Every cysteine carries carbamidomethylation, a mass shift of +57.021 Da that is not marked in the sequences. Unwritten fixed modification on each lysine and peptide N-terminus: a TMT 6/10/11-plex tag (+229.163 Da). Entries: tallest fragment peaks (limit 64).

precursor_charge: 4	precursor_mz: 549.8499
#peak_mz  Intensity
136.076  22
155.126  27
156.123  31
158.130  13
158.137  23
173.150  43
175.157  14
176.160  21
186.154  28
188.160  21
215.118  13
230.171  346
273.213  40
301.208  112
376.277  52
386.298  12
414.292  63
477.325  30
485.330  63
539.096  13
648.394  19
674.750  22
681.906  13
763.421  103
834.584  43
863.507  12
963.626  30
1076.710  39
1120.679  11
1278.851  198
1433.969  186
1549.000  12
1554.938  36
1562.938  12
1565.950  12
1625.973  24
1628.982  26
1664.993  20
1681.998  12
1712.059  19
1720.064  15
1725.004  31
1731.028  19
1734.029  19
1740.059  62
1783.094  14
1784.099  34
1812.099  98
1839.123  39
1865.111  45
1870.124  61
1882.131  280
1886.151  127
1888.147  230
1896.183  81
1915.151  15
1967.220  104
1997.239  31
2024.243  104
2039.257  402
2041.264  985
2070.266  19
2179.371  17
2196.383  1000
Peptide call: ALAYDKLEKTK (confident)
Matched intensity: 41%
Backbone bonds with an ion: 10 of 10
From protein: Myosin-10 (MYH10, P35580)
Residues: 1412-1422
Species: Homo sapiens
Identified fragments:
2196.38 precursor
230.17 tag ion
1433.97 y6
301.21 b1
763.42 b5
1896.18 y10
485.33 b3
414.29 b2
376.28 y1
834.58 y3
273.21 a1
1076.71 y5
963.63 y4
477.33 y2
136.08 immonium Y
1712.06 y8
648.39 b4
1720.06 b9
1783.09 y9
681.91 b8++
386.30 a2
1549.00 y7
1120.68 b6

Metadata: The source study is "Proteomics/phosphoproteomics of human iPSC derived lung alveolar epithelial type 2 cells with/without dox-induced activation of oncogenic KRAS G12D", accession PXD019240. Material from Homo sapiens was analysed. The sample: strain: iPSC line with NKX2-1 GFP and SFTPC tdTomato reporters; material: iPSC-derived alveolar epithelial type 2 cells; genotype: doxycycline-inducible KRAS G12D in AAVS1; extract: whole proteome; tmt mix: doxycycline vs vehicle. Protein digestion was performed with trypsin. Measurements were performed with Q Exactive HF-X as the instrument. Fragment peaks have been charge-reduced to 1+ wherever their charge could be determined.